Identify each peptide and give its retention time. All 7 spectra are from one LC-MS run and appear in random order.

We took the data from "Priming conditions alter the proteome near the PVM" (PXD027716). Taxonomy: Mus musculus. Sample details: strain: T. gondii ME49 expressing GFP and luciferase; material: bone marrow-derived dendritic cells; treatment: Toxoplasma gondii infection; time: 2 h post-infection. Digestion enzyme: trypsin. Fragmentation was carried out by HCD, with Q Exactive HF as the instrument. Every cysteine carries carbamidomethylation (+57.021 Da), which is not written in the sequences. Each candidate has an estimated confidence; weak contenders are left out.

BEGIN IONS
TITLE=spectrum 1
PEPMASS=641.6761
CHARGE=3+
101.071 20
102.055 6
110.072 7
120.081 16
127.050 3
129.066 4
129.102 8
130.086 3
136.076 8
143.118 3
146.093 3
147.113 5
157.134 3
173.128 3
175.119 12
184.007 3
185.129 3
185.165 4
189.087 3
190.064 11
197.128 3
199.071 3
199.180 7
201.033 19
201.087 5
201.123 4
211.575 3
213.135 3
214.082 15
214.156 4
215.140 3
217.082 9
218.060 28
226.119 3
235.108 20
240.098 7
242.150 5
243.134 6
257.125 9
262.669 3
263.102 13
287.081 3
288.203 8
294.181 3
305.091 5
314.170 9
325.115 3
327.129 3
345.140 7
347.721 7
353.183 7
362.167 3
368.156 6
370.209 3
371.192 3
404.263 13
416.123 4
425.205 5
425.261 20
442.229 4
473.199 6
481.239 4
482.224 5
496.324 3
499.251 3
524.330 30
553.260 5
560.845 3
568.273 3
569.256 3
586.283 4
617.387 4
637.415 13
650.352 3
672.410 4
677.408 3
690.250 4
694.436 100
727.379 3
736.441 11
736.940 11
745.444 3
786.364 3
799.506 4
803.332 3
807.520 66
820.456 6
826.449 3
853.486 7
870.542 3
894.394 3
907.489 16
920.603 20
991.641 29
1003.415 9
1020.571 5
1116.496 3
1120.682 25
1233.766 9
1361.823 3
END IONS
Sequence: GCSEQQLEAILGIVHLR - secure
Assigned peaks: 175.119 y1; 288.203 y2; 425.261 y3; 213.135 y3 2+; 524.330 y4; 262.669 y4 2+; 637.415 y5; 694.436 y6; 347.721 y6 2+; 807.520 y7; 404.263 y7 2+; 920.603 y8; 991.641 y9; 496.324 y9 2+; 1120.682 y10; 560.845 y10 2+; 1233.766 y11; 617.387 y11 2+; 1361.823 y12; 745.444 y13 2+; 853.486 y15 2+; 218.060 b2; 305.091 b3; 690.250 b6; 803.332 b7; 1003.415 b9; 1116.496 b10; 677.408 y6-NH3; 672.410 y12-H2O 2+; 736.441 y13-H2O 2+; 736.940 y13-NH3 2+; 287.081 b3-H2O; 416.123 b4-H2O; 190.064 a2; 157.134 int AI-CO; 185.129 int AI; 189.087 int SE-CO; 199.071 int SE-H2O; 201.087 int EA; 214.156 int QL-CO; 215.140 int LE-CO; 217.082 int SE; 242.150 int QL; 243.134 int LE; 257.125 int QQ; 314.170 int LEA; 327.129 int SEQ-H2O; 345.140 int SEQ; 353.183 int QLE-H2O; 370.209 int QQL; 371.192 int QLE; 442.229 int QLEA; 473.199 int SEQQ; 499.251 int EQQL; 101.071 imm Q; 102.055 imm E; 110.072 imm H
Retention time: 64.6 min

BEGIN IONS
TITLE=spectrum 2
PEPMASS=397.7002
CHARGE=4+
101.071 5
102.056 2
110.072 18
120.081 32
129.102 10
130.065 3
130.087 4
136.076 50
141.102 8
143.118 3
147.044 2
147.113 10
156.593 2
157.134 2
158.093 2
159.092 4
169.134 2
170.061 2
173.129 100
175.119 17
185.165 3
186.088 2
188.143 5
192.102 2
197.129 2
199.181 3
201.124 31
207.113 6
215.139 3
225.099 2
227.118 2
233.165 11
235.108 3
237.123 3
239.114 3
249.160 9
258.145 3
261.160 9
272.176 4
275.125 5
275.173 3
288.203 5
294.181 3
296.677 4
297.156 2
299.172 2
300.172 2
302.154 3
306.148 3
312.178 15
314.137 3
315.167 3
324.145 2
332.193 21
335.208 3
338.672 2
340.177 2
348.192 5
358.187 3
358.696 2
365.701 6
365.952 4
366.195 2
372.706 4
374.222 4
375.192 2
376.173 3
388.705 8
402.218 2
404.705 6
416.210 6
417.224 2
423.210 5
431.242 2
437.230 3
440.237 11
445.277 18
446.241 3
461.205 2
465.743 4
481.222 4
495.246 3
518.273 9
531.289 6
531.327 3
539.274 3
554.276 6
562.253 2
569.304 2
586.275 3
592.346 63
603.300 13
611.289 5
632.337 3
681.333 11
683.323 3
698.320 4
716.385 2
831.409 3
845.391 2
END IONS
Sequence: M[+15.9949]LM[+15.9949]HLVDIYQHR - secure
Assigned peaks: 175.119 y1; 312.178 y2; 156.593 y2 2+; 440.237 y3; 603.300 y4; 302.154 y4 2+; 716.385 y5; 358.696 y5 2+; 831.409 y6; 416.210 y6 2+; 465.743 y7 2+; 158.093 y1-NH3; 423.210 y3-NH3; 586.275 y4-NH3; 197.129 b2-CH4SO; 481.222 b4-CH4SO; 101.071 imm Q; 110.072 imm H; 136.076 imm Y
Retention time: 34.6 min

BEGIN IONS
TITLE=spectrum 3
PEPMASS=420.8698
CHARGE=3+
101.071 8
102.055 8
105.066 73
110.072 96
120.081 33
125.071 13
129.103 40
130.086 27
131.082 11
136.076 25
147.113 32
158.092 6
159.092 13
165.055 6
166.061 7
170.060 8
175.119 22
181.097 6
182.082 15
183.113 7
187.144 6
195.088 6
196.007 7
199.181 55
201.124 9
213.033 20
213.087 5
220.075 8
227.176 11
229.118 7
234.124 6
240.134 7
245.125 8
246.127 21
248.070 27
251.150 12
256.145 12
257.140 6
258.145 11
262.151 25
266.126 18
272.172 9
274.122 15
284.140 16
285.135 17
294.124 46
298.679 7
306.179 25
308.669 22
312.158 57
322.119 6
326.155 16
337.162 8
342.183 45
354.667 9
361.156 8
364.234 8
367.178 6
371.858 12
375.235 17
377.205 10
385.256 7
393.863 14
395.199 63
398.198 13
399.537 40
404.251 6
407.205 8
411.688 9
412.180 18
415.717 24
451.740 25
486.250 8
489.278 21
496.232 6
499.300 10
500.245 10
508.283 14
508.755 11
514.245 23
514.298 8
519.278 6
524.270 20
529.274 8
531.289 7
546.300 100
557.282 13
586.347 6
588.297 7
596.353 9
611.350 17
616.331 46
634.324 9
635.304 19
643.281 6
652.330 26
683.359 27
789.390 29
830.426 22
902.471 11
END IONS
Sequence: M[+15.9949]PWFHGNISR - secure
Assigned peaks: 175.119 y1; 262.151 y2; 375.235 y3; 489.278 y4; 546.300 y5; 683.359 y6; 342.183 y6 2+; 830.426 y7; 415.717 y7 2+; 508.755 y8 2+; 557.282 y9 2+; 371.858 y9 3+; 158.092 y1-NH3; 245.125 y2-NH3; 529.274 y5-NH3; 407.205 y7-NH3 2+; 500.245 y8-NH3 2+; 181.097 b2-CH4SO; 367.178 b3-CH4SO; 514.245 b4-CH4SO; 399.537 parent-CH4SO 3+; 110.072 imm H; 120.081 imm F; 159.092 imm W
Apparently also in the isolation window: SCLLHQFTEK, charge 3, m/z 421.55; its peaks: 147.113 y1; 248.070 b2; 361.156 b3; 377.205 y3; 524.270 y4; 652.330 y5; 789.390 y6; 902.471 y7
Retention time: 33.8 min

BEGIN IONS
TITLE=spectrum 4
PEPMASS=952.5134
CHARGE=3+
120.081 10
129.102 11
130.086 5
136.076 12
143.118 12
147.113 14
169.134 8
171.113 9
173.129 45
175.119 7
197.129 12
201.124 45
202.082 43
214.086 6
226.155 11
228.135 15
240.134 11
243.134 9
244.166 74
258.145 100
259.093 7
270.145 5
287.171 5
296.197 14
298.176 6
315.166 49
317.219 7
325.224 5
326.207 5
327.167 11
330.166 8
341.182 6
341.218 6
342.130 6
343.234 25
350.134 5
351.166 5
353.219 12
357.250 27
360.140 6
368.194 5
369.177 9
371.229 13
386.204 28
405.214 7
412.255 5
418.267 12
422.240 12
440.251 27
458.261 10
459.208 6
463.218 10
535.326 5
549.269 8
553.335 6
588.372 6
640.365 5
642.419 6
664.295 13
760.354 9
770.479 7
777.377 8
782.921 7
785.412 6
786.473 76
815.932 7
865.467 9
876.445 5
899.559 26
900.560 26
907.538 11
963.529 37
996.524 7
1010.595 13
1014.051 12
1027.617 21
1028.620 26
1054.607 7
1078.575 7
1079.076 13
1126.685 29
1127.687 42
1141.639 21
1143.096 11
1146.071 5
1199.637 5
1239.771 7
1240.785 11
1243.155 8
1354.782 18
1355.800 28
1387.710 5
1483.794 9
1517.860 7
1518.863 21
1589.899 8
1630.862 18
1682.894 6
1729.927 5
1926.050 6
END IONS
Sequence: SLGLSLEETPVVFENVSFHQATILPK - secure
Assigned peaks: 147.113 y1; 244.166 y2; 357.250 y3; 642.419 y6; 770.479 y7; 907.538 y8; 1054.607 y9; 1141.639 y10; 1483.794 y13; 1630.862 y14; 815.932 y14 2+; 1729.927 y15; 865.467 y15 2+; 1926.050 y17; 963.529 y17 2+; 1014.051 y18 2+; 1078.575 y19 2+; 1199.637 y21 2+; 1243.155 y22 2+; 201.124 b2; 258.145 b3; 371.229 b4; 458.261 b5; 129.102 y1-H2O; 130.086 y1-NH3; 226.155 y2-H2O; 240.134 b3-H2O; 353.219 b4-H2O; 440.251 b5-H2O; 553.335 b6-H2O; 173.129 a2; 343.234 a4; 296.197 int PVV; 298.176 int TPV; 330.166 int SLE; 342.130 int EET-H2O; 360.140 int EET; 459.208 int SLEE; 120.081 imm F; 1079.076 y19 2+ isotope
Apparently also in the isolation window: SNLAYDIVQLPTGLTGIK, charge 2, m/z 952.03; its peaks: 202.082 b2; 315.166 b3; 317.219 y3; 386.204 b4; 418.267 y4; 549.269 b5; 588.372 y6; 664.295 b6; 777.377 b7; 786.473 y8; 876.445 b8; 899.559 y9; 1027.617 y10; 1126.685 y11; 1239.771 y12; 1517.860 y14
Retention time: 65.3 min

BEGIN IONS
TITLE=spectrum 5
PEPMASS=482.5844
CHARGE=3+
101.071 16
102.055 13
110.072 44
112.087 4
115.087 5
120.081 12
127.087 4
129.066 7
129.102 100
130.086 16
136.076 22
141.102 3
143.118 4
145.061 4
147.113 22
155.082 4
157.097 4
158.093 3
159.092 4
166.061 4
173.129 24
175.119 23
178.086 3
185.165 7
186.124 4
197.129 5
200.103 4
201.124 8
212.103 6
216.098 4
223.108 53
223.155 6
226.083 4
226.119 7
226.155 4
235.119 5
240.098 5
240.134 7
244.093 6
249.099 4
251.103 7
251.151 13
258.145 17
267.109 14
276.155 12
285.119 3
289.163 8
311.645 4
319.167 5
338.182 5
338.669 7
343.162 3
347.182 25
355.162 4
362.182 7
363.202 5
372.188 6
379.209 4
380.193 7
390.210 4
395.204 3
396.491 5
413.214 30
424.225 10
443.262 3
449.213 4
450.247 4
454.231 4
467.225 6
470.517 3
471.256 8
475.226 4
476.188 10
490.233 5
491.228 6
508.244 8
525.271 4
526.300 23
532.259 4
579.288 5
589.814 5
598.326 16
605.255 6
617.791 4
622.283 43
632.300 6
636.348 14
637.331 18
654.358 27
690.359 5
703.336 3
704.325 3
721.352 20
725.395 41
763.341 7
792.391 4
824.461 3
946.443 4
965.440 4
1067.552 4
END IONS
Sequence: SYKENVAQLHEK - secure
Assigned peaks: 147.113 y1; 276.155 y2; 413.214 y3; 526.300 y4; 654.358 y5; 725.395 y6; 363.202 y6 2+; 824.461 y7; 1067.552 y9; 598.326 y10 2+; 251.103 b2; 508.244 b4; 622.283 b5; 311.645 b5 2+; 721.352 b6; 792.391 b7; 129.102 y1-H2O; 130.086 y1-NH3; 258.145 y2-H2O; 395.204 y3-H2O; 636.348 y5-H2O; 637.331 y5-NH3; 319.167 y5-NH3 2+; 525.271 y9-H2O 2+; 589.814 y10-NH3 2+; 490.233 b4-H2O; 605.255 b5-NH3; 703.336 b6-H2O; 704.325 b6-NH3; 223.108 a2; 200.103 int AQ; 216.098 int EN-CO; 223.155 int LH-CO; 226.083 int EN-H2O; 244.093 int EN; 249.099 int HE-H2O; 251.151 int LH; 267.109 int HE; 343.162 int ENV; 362.182 int LHE-H2O; 372.188 int KEN; 379.209 int QLH; 380.193 int LHE; 450.247 int AQLH; 471.256 int KENV; 101.071 imm Q; 102.055 imm E; 110.072 imm H; 136.076 imm Y
Retention time: 20.0 min

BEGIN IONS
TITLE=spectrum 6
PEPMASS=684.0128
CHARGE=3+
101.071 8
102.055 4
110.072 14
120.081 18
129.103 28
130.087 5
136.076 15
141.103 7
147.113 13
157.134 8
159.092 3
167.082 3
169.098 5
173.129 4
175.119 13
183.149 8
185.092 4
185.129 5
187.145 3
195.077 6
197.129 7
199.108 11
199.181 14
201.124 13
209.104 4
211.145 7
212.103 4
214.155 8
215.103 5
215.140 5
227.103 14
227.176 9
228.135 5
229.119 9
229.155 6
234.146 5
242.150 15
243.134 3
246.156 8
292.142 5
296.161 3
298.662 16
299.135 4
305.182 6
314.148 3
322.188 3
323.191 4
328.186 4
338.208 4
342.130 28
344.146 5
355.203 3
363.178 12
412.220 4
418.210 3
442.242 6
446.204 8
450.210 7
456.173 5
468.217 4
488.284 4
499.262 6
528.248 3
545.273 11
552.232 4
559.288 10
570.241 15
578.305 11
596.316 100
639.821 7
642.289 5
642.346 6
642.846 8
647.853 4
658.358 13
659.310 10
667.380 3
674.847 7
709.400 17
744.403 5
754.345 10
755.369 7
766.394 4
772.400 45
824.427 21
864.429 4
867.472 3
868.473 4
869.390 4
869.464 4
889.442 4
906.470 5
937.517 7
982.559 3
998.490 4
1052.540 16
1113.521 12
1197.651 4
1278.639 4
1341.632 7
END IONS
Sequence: IPSNFVNPEDLDIPGHASK - secure
Assigned peaks: 147.113 y1; 234.146 y2; 305.182 y3; 442.242 y4; 499.262 y5; 596.316 y6; 298.662 y6 2+; 709.400 y7; 355.203 y7 2+; 824.427 y8; 937.517 y9; 1052.540 y10; 1278.639 y12; 639.821 y12 2+; 211.145 b2; 412.220 b4; 559.288 b5; 658.358 b6; 772.400 b7; 998.490 b9; 1113.521 b10; 1341.632 b12; 129.103 y1-H2O; 130.087 y1-NH3; 578.305 y6-H2O; 755.369 b7-NH3; 864.429 b16-H2O 2+; 183.149 a2; 744.403 a7; 167.082 int PS-H2O; 185.092 int PS; 199.108 int PE-CO; 201.124 int DL-CO; 209.104 int HA; 212.103 int NP; 227.103 int PE; 229.119 int DL; 292.142 int PGH; 299.135 int PSN; 342.130 int PED; 344.146 int DLD; 363.178 int PGHA; 446.204 int PSNF; 450.210 int PGHAS; 456.173 int NPED; 545.273 int PSNFV; 570.241 int PEDLD; 102.055 imm E; 110.072 imm H; 120.081 imm F
Retention time: 53.9 min

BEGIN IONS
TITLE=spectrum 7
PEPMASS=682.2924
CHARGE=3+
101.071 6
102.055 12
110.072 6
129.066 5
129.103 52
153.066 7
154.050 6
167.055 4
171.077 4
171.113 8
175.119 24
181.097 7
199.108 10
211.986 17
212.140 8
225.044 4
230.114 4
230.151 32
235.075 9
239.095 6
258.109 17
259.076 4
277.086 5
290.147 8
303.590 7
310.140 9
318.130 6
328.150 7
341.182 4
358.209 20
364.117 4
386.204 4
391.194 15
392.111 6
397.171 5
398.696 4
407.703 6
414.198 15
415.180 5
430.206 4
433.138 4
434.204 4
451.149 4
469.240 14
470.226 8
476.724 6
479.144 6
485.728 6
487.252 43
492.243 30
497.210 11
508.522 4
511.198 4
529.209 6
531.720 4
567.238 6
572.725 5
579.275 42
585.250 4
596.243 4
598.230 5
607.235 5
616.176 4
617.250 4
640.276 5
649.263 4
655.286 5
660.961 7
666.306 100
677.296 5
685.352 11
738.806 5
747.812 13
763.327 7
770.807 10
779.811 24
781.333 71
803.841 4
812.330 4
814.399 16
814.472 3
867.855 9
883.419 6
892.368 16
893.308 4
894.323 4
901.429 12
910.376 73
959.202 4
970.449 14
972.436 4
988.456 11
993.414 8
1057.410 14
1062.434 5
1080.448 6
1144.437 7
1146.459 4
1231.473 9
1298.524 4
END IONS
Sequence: TKQEPTESSM[+15.9949]EDSSTTDR - secure
Assigned peaks: 175.119 y1; 290.147 y2; 391.194 y3; 492.243 y4; 579.275 y5; 666.306 y6; 781.333 y7; 910.376 y8; 1057.410 y9; 529.209 y9 2+; 1144.437 y10; 572.725 y10 2+; 1231.473 y11; 779.811 y14 2+; 230.151 b2; 358.209 b3; 487.252 b4; 685.352 b6; 814.399 b7; 407.703 b7 2+; 901.429 b8; 988.456 b9; 763.327 y7-H2O; 892.368 y8-H2O; 993.414 y9-CH4SO; 497.210 y9-CH4SO 2+; 1080.448 y10-CH4SO; 607.235 y11-H2O 2+; 747.812 y14-CH4SO 2+; 770.807 y14-H2O 2+; 212.140 b2-H2O; 341.182 b3-NH3; 469.240 b4-H2O; 470.226 b4-NH3; 398.696 b7-H2O 2+; 883.419 b8-H2O; 970.449 b9-H2O; 485.728 b9-H2O 2+; 660.961 parent-CH4SO 3+; 171.113 int PT-CO; 181.097 int PT-H2O; 199.108 int PT; 230.114 int QE-CO; 235.075 int SM[+15.9949]; 258.109 int QE; 259.076 int M[+15.9949]E-H2O; 277.086 int M[+15.9949]E; 310.140 int EPT-H2O; 318.130 int TES; 328.150 int EPT; 364.117 int SM[+15.9949]E; 386.204 int KQE; 392.111 int M[+15.9949]ED; 415.180 int PTES; 451.149 int ESSM[+15.9949]; 479.144 int SM[+15.9949]ED; 101.071 imm Q; 102.055 imm E
Retention time: 15.5 min